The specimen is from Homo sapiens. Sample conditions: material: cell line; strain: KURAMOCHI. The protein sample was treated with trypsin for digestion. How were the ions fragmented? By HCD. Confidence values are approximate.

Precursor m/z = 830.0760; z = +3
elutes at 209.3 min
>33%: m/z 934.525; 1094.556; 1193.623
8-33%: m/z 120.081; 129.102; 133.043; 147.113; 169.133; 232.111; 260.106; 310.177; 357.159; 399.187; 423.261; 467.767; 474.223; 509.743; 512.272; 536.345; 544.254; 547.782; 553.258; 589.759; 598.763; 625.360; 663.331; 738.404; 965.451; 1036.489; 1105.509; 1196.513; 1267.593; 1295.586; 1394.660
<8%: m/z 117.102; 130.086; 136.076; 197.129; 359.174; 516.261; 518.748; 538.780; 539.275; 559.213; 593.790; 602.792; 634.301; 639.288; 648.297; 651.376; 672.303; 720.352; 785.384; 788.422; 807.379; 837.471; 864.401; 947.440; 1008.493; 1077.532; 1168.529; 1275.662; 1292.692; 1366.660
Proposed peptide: VREMFGSGTAC(+57.02)VVC(+57.02)PVSDILYK [secure]
Molecular formula: C108H174N28O33S3 | Monoisotopic mass: 2487.1960 Da | Error: +4.1 ppm | Intensity explained: 88% | Source protein: Branched-chain-amino-acid aminotransferase, cytosolic (BCAT1, P54687) | Residues: 325-346 | Organism: Homo sapiens | Observed mass: 2487.206 Da | Residues the ladder does not order: V1-M4
Marked peaks: 147.113 y1 +K, 310.177 y2 +Y, 423.261 y3 +L, 536.345 y4 +I, 651.376 y5 +D, 738.404 y6 +S, 837.471 y7 +V, 934.525 y8 +P, 467.767 y8++, 1094.556 y9 +C(+57.02), 547.782 y9++, 1193.623 y10 +V, 1292.692 y11 +V, 516.261 b4, 663.331 b5 +F, 720.352 b6 +G, 807.379 b7 +S, 864.401 b8 +G, 965.451 b9 +T, 1036.489 b10 +A, 518.748 b10++, 1196.513 b11 +C(+57.02), 598.763 b11++, 1295.586 b12 +V, 648.297 b12++, 1394.660 b13 +V, 129.102 y1-H2O, 130.086 y1-NH3, 1077.532 y9-NH3, 538.780 y9-H2O++, 1275.662 y11-NH3, 120.081 b2-NH3++, 947.440 b9-H2O, 474.223 b9-H2O++, 509.743 b10-H2O++, 589.759 b11-H2O++, 639.288 b12-H2O++, 1008.493 a10, 1168.529 a11, 1267.593 a12, 1366.660 a13, 169.133 PV-CO internal, 197.129 PV internal, 232.111 C(+57.02)V-CO internal, 260.106 C(+57.02)V internal, 357.159 VC(+57.02)P internal, 359.174 C(+57.02)VV internal, 399.187 PVSD internal, 512.272 PVSDI internal, 625.360 PVSDIL internal, 133.043 imm. C(cam), 136.076 imm. Y